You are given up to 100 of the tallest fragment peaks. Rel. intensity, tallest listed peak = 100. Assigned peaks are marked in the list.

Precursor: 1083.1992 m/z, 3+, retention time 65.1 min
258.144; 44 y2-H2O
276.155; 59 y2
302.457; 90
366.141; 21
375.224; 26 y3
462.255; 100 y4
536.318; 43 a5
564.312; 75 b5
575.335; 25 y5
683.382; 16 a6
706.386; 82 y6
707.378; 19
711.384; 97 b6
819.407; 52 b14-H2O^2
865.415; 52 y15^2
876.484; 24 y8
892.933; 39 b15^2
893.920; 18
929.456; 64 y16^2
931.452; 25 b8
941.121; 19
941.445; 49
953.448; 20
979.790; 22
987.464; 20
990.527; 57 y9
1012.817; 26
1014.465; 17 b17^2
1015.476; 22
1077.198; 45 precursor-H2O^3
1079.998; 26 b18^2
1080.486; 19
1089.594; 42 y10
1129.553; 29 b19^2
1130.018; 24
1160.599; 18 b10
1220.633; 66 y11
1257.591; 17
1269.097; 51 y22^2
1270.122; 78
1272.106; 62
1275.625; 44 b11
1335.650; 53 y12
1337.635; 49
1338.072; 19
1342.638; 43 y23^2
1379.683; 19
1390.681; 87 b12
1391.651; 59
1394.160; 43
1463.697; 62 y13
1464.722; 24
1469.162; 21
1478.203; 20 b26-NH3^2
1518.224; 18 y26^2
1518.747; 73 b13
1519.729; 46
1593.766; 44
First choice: VLVDHFGYTKDDKHEQDMVNGIMLSVEK (prob. 0.99)
Mods: none; Monoisotopic mass: 3246.5689 Da; Precursor error: +2.1 ppm; Explained intensity: 65%; Protein's organism: Homo sapiens; Residues whose order the peaks leave open: V1-L2, V3-H5, G7-Y8, T9-K10, H14-E15, G21-I22, E27-K28

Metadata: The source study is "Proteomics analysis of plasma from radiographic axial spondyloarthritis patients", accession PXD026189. Biological source: Homo sapiens. Sample conditions: material: depleted plasma; treatment: adalimumab; clinical group: axial spondyloarthritis, responder. Cleavage enzyme: trypsin. Instrument | Q Exactive HF.